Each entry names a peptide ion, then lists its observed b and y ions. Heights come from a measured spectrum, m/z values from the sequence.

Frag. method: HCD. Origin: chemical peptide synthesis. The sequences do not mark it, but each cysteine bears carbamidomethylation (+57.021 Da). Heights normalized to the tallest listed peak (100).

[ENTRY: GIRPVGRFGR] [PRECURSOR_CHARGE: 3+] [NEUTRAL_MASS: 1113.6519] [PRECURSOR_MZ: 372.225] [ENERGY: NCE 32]
#	mass/charge	height	label
1	164.111	2.4	b_3 2+
2	171.113	8.9	b_2
3	175.119	30.1	y_1
4	190.108	1.7	y_3 2+
5	212.637	0.7	b_4 2+
6	232.140	9.7	y_2
7	268.159	1.4	y_4 2+
8	296.669	3.6	y_5 2+
9	327.214	20.4	b_3
10	346.204	5.5	y_6 2+
11	368.732	8.5	b_7 2+
12	379.209	22.7	y_3
13	394.730	100.0	y_7 2+
14	424.267	2.2	b_4
15	442.267	2.1	b_8 2+
16	470.777	2.3	b_9 2+
17	523.335	4.9	b_5
18	535.310	1.5	y_4
19	580.357	4.9	b_6
20	592.331	1.7	y_5
21	788.453	1.3	y_7

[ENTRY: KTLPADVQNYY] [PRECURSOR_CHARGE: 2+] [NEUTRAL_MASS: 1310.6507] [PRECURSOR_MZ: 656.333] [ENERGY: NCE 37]
#	mass/charge	height	label
1	182.081	52.8	y_1
2	230.150	9.9	b_2
3	313.679	3.2	b_6 2+
4	343.234	38.3	b_3
5	345.145	33.5	y_2
6	484.264	2.4	b_9 2+
7	511.324	10.6	b_5
8	626.351	100.0	b_6
9	725.419	37.6	b_7
10	853.478	31.8	b_8
11	967.521	44.9	b_9
12	969.431	3.0	y_8

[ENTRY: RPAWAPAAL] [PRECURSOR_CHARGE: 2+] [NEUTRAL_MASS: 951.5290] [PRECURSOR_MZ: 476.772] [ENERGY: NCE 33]
#	mass/charge	height	label
1	132.102	43.7	y_1
2	203.139	31.2	y_2
3	254.161	1.7	b_2
4	256.142	0.4	b_4 2+
5	274.176	1.1	y_3
6	291.661	7.9	b_5 2+
7	325.198	2.0	b_3
8	340.187	18.4	b_6 2+
9	371.229	10.7	y_4
10	375.706	4.0	b_7 2+
11	411.224	1.6	b_8 2+
12	442.266	1.8	y_5
13	511.278	10.5	b_4
14	582.315	100.0	b_5
15	679.367	2.5	b_6
16	750.405	87.7	b_7
17	821.442	42.5	b_8

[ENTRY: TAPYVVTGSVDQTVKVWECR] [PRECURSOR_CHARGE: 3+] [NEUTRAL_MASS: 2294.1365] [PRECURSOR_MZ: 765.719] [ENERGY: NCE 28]
#	mass/charge	height	label
1	173.092	14.0	b_2
2	175.119	5.5	y_1
3	270.145	6.7	b_3
4	335.150	10.1	y_2
5	433.208	3.2	b_4
6	464.192	2.8	y_3
7	532.277	3.3	b_5
8	603.308	6.2	y_9 2+
9	650.271	11.0	y_4
10	660.822	2.5	y_10 2+
11	710.356	5.3	y_11 2+
12	749.340	8.7	y_5
13	753.872	9.6	y_12 2+
14	782.383	55.4	y_13 2+
15	832.907	89.1	y_14 2+
16	877.435	11.3	y_6
17	882.441	100.0	y_15 2+
18	931.975	81.6	y_16 2+
19	976.503	5.8	y_7
20	1013.507	26.4	y_17 2+
21	1062.033	27.1	y_18 2+
22	1077.551	7.0	y_8
23	1205.609	2.4	y_9
24	1320.636	2.8	y_10

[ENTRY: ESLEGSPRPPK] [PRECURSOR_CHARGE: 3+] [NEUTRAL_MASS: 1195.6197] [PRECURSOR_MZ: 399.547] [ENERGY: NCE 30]
#	mass/charge	height	label
1	147.113	5.1	y_1
2	217.082	4.7	b_2
3	244.166	13.2	y_2
4	297.690	75.3	y_5 2+
5	330.166	1.0	b_3
6	341.218	41.1	y_3
7	369.716	51.8	y_7 2+
8	434.238	34.6	y_8 2+
9	490.780	6.1	y_9 2+
10	497.319	12.6	y_4
11	534.296	2.3	y_10 2+
12	594.372	100.0	y_5
13	681.404	11.7	y_6
14	738.426	46.7	y_7
15	867.468	17.0	y_8

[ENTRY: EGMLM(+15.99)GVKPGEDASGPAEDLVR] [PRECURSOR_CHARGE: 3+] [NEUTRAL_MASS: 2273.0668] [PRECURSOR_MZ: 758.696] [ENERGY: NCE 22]
#	mass/charge	height	label
1	175.119	6.7	y_1
2	187.071	8.4	b_2
3	274.187	4.1	y_2
4	318.112	29.9	b_3
5	387.271	5.5	y_3
6	400.219	75.8	y_7 2+
7	428.730	46.3	y_8 2+
8	431.196	12.0	b_4
9	472.246	31.1	y_9 2+
10	502.298	11.4	y_4
11	507.764	6.8	y_10 2+
12	565.278	5.5	y_11 2+
13	573.270	4.3	b_11 2+
14	578.231	18.9	b_5
15	630.784	9.2	b_12 2+
16	635.253	2.6	b_6
17	658.310	4.8	y_13 2+
18	666.302	21.3	b_13 2+
19	702.378	10.0	y_6
20	706.836	52.7	y_14 2+
21	709.818	19.0	b_14 2+
22	734.321	24.0	b_7
23	738.329	17.6	b_15 2+
24	770.884	66.1	y_15 2+
25	799.431	75.0	y_7
26	820.418	9.4	y_16 2+
27	848.929	100.0	y_17 2+
28	856.452	59.7	y_8
29	862.416	6.6	b_8
30	922.446	64.6	y_18 2+
31	943.484	45.6	y_9
32	978.988	24.0	y_19 2+
33	1014.521	7.5	y_10
34	1016.490	2.4	b_10
35	1044.509	3.2	y_20 2+
36	1129.548	4.5	y_11
37	1315.612	2.6	y_13
38	1331.597	3.2	b_13
39	1412.665	3.6	y_14
40	1418.629	5.1	b_14
41	1475.651	5.2	b_15

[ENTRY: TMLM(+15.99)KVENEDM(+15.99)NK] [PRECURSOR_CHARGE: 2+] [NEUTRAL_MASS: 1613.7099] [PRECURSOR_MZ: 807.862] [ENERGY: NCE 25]
#	mass/charge	height	label
1	233.095	42.6	b_2
2	346.180	34.6	b_3
3	408.191	42.0	y_3
4	493.215	33.1	b_4
5	523.218	33.5	y_4
6	621.310	20.7	b_5
7	635.276	47.6	y_10 2+
8	691.818	100.0	y_11 2+
9	720.378	46.0	b_6
10	766.304	33.1	y_6
11	849.421	39.4	b_7
12	895.346	77.0	y_7
13	994.415	59.0	y_8
14	1122.510	66.4	y_9
15	1207.533	30.2	b_10

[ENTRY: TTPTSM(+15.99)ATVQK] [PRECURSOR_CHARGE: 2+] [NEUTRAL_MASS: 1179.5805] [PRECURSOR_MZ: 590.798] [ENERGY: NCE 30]
#	mass/charge	height	label
1	147.113	5.5	y_1
2	203.103	12.5	b_2
3	275.171	1.9	y_2
4	374.240	1.0	y_3
5	489.750	100.0	y_9 2+
6	540.274	3.4	y_10 2+
7	546.325	1.5	y_5
8	693.360	1.8	y_6
9	780.392	8.6	y_7
10	881.440	5.8	y_8
11	978.492	24.5	y_9

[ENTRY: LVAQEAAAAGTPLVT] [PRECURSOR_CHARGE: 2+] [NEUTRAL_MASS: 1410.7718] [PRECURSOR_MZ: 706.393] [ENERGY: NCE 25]
#	mass/charge	height	label
1	120.066	9.2	y_1
2	213.160	23.7	b_2
3	219.134	48.4	y_2
4	284.197	7.2	b_3
5	412.255	12.2	b_4
6	429.271	100.0	y_4
7	530.318	7.8	y_5
8	541.298	21.6	b_5
9	587.340	10.5	y_6
10	612.335	17.5	b_6
11	658.377	18.9	y_7
12	683.372	33.8	b_7
13	729.414	16.9	y_8
14	754.409	41.0	b_8
15	825.446	43.8	b_9
16	882.468	17.7	b_10
17	983.516	76.1	b_11
18	1193.652	36.0	b_13

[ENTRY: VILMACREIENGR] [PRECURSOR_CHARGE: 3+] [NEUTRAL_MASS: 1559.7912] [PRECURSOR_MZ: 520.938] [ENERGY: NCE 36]
#	mass/charge	height	label
1	175.119	5.1	y_1
2	213.160	14.4	b_2
3	232.140	1.6	y_2
4	326.244	1.1	b_3
5	346.183	7.9	y_3
6	437.230	1.8	y_7 2+
7	475.226	3.7	y_4
8	517.246	2.6	y_8 2+
9	552.764	16.5	y_9 2+
10	588.310	5.6	y_5
11	618.285	33.9	y_10 2+
12	674.827	100.0	y_11 2+
13	717.353	5.5	y_6
14	731.369	15.8	y_12 2+

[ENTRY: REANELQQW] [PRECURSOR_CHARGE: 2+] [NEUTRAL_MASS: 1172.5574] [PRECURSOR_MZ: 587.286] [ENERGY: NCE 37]
#	mass/charge	height	label
1	205.097	23.0	y_1
2	286.151	2.7	b_2
3	300.640	4.0	b_5 2+
4	333.156	3.4	y_2
5	357.182	3.4	b_6 2+
6	357.188	3.4	b_3
7	471.231	15.5	b_4
8	485.241	0.7	b_8 2+
9	600.274	100.0	b_5
10	713.358	44.6	b_6
11	841.416	39.2	b_7
12	969.475	13.0	b_8

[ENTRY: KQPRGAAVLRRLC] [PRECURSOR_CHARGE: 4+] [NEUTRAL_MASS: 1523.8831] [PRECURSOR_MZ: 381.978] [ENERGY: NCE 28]
#	mass/charge	height	label
1	179.048	2.8	y_1
2	255.661	0.1	b_4 2+
3	257.161	0.5	b_2
4	292.133	0.7	y_2
5	319.690	0.1	b_6 2+
6	354.214	0.5	b_3
7	355.209	0.8	b_7 2+
8	359.213	0.5	y_5 2+
9	359.893	0.2	b_10 3+
10	391.233	1.8	y_10 3+
11	404.743	0.6	b_8 2+
12	408.747	1.0	y_6 2+
13	423.584	100.0	y_11 3+
14	444.266	3.7	y_7 2+
15	448.234	1.0	y_3
16	466.270	98.4	y_12 3+
17	479.784	1.2	y_8 2+
18	508.295	5.3	y_9 2+

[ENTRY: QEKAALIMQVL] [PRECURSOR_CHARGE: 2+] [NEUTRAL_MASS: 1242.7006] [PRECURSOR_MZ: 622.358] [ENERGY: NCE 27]
#	mass/charge	height	label
1	132.102	20.5	y_1
2	231.170	44.1	y_2
3	359.229	14.5	y_3
4	443.247	30.2	b_8 2+
5	507.276	100.0	b_9 2+
6	556.810	22.9	b_10 2+
7	641.362	11.4	b_6
8	754.446	36.8	b_7
9	885.486	42.7	b_8
10	1013.545	56.5	b_9